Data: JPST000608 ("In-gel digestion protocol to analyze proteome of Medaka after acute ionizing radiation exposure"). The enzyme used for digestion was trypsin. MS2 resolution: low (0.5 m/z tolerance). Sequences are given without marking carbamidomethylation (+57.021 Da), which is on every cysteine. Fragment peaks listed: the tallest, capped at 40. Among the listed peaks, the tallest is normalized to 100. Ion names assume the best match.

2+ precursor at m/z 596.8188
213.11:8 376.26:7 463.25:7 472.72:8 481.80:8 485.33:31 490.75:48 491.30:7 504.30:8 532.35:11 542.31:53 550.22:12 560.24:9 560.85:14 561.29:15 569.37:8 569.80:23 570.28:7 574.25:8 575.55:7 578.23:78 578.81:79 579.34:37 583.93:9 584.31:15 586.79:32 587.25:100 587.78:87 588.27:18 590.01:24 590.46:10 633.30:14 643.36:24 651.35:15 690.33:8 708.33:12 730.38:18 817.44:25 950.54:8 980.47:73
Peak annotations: [(485.33, "y4+"), (542.31, "y5+"), (643.36, "y6+"), (730.38, "y7+"), (817.44, "y8+"), (980.47, "y9+"), (490.75, "y9++"), (213.11, "b2+"), (376.26, "b3+"), (463.25, "b4+"), (550.22, "b5+"), (651.35, "b6+"), (708.33, "b7+"), (481.80, "y9-H2O++"), (532.35, "b5-H2O+"), (633.30, "b6-H2O+"), (690.33, "b7-H2O+"), (587.78, "p-H2O++")]
Potential peptides:
1) LVYSSTGPVNR, probability 99%
Formula: C52H85N15O17
Calculated mass: 1191.6248 Da
Mass error: -1.5 ppm
Bond coverage: 6 of 10
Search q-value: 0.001
Precursor neutral mass: 1191.623 Da
Residues the ladder does not order: L1-V2, P8-R11